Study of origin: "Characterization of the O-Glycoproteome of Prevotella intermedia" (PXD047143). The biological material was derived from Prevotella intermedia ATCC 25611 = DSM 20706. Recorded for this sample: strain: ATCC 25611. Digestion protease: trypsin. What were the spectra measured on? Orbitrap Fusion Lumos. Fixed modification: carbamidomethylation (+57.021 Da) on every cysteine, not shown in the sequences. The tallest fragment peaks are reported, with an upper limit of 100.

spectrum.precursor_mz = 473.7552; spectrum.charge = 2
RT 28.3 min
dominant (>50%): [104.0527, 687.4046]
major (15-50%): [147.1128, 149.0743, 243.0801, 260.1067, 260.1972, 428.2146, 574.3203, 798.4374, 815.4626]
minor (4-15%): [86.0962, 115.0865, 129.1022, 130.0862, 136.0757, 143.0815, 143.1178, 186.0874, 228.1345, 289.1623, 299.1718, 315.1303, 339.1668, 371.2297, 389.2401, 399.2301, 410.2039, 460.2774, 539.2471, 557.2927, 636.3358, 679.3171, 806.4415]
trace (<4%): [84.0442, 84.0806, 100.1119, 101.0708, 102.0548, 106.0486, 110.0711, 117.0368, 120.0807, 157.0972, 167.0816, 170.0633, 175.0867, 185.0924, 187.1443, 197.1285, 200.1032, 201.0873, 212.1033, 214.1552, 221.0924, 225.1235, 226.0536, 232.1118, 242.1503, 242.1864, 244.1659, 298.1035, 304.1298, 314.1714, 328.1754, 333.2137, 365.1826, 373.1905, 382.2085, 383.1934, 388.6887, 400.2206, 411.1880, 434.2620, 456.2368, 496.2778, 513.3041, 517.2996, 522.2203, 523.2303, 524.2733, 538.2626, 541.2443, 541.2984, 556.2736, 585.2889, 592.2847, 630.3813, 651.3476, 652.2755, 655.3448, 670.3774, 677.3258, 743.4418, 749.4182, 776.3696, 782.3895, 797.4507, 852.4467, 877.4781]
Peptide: MQLNAELK
Assignment confidence: near certain
Modifications: none
Monoisotopic mass: 945.4954 Da
Error: +0.5 ppm
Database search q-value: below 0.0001
Precursor neutral mass: 945.496 Da
Interpreted peaks:
  147.1128 y1
  260.1972 y2
  389.2401 y3
  460.2774 y4
  574.3203 y5
  687.4046 y6
  815.4626 y7
  260.1067 b2
  373.1905 b3
  129.1022 y1-H2O
  130.0862 y1-NH3
  242.1864 y2-H2O
  371.2297 y3-H2O
  557.2927 y5-NH3
  670.3774 y6-NH3
  797.4507 y7-H2O
  798.4374 y7-NH3
  399.2301 y7-H2O++
  243.0801 b2-NH3
  541.2443 b5-NH3
  782.3895 b7-H2O
  232.1118 a2
  186.0874 NA internal
  201.0873 AE internal
  214.1552 QL-CO internal
  228.1345 LN internal
  242.1503 QL internal
  299.1718 LNA internal
  314.1714 AEL internal
  315.1303 NAE internal
  428.2146 LNAE internal
  84.0442 E-H2O immonium
  84.0806 K-NH3 immonium
  86.0962 L/I immonium
  101.0708 Q immonium
  102.0548 E immonium
  104.0527 M immonium